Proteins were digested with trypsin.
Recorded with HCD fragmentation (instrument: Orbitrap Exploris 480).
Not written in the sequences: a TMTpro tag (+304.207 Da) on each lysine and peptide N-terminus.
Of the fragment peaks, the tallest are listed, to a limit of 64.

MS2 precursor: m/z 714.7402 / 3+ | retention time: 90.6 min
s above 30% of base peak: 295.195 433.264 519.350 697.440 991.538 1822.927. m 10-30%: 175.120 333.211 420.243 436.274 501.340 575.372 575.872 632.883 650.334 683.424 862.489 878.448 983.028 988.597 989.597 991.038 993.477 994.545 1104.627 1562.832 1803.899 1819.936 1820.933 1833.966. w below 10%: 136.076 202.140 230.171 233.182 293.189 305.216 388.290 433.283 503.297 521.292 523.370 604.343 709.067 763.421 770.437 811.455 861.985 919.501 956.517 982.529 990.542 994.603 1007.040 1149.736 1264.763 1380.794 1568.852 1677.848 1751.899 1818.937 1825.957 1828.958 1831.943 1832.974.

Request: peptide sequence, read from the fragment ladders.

For the precursor at m/z 714.7402 in charge state 3+, the neutral mass is 2141.199 Da.

y series, C-terminal end first, starting from the mass of water plus a proton (19.018):
y1 175.120: +156.102 = R
y? 503.297: +328.177 = a gap, not read here
y? 604.343: +101.046 = T
y? 1149.736: +545.393 = possibly K(+304.21) + L/I
y? 1264.763: +115.027 = D
Last y -> MH+ (whole peptide): 877.44 = a gap, not read here

b-ion series, N-terminus onward, starting at 1.007 (a proton):
b1 420.243: +419.236 = D with the terminal +304.21
b2 521.292: +101.049 = T
b3 650.334: +129.042 = E
b4 763.421: +113.087 = L/I
b5 878.448: +115.027 = D
b6 993.477: +115.029 = D

Sequence with mass gaps: DTELDD[gap 545.393]T[gap 328.177]R. Each L may be isoleucine.

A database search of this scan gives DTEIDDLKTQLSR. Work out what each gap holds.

LK(+304.21) accounts for the 545.393 gap (calc. 545.386).
QLS accounts for the 328.177 gap (calc. 328.175).
Its calculated mass is 2141.183 Da, and the precursor gives 2141.199.

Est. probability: 0.99
Peaks accounted for:
  175.120 y1
  305.216 whole tag
  420.243 b1
  503.297 y4
  521.292 b2
  575.372 y7++
  604.343 y5
  632.883 y8++
  650.334 b3
  709.067 precursor-NH3+++
  763.421 b4
  811.455 y11++
  861.985 y12++
  862.489 y12++ M+1
  878.448 b5
  993.477 b6
  1149.736 y7
  1264.763 y8